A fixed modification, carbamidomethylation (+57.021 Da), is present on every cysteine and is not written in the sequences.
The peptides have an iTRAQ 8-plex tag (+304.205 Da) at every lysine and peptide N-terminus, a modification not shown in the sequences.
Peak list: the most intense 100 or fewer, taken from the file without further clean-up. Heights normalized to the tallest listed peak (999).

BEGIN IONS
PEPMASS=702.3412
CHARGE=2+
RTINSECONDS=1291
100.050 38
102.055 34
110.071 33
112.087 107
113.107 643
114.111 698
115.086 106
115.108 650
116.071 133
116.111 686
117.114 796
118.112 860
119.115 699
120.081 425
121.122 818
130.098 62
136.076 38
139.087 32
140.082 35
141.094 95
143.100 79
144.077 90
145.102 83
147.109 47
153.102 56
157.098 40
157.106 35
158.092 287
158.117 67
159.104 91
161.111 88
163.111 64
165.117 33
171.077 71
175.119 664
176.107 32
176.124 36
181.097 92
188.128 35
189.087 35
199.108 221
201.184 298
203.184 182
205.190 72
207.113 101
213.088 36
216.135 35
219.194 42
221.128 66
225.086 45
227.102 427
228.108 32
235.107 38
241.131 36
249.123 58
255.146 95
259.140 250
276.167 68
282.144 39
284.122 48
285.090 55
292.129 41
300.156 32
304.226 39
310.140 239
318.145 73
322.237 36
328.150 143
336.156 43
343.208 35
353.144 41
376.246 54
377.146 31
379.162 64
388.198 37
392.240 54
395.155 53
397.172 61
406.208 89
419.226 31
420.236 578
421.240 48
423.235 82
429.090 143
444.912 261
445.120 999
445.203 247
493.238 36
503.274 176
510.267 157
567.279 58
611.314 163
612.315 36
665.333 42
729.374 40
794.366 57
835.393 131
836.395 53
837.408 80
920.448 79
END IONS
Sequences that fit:
1) DM[Oxidation]PETSFTR 0.99
PTMs: oxidation on M2
Formula: C52[13C]7H94N15[15N]O21S
Calculated mass: 1402.6705 Da
Bonds covered: 7 of 8
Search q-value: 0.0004
Residues whose order the peaks leave open: P3-E4
Peak annotations: 102.055 Imm-E | 112.087 Imm-R-NH3 | 113.107 tag reporter | 114.111 tag reporter | 115.108 tag reporter | 116.111 tag reporter | 117.114 tag reporter | 118.112 tag reporter | 119.115 tag reporter | 121.122 tag reporter | 157.106 y1-H2O | 158.092 y1-NH3 | 175.119 y1 | 176.124 y1 M+1 | 259.140 y2-NH3 | 276.167 y2 | 310.140 int PET-H2O | 318.145 int TSF-H2O | 328.150 int PET | 336.156 int TSF | 392.240 a1 | 406.208 y3-NH3 | 420.236 b1 | 421.240 b1 M+1 | 423.235 y3 | 493.238 y4-NH3 | 503.274 b2-CH4SO | 510.267 y4 | 567.279 b2 | 611.314 y5 | 612.315 y5 M+1 | 729.374 b4-CH4SO | 837.408 y7 | 920.448 y8-CH4SO

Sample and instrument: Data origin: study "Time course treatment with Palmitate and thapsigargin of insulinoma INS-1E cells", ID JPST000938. The sample was sourced from Rattus rattus. Conditions of this sample: material: INS-1E insulinoma cells; strain: INS-1E. The proteins were cleaved with trypsin. Acquired on LTQ Orbitrap Velos with HCD.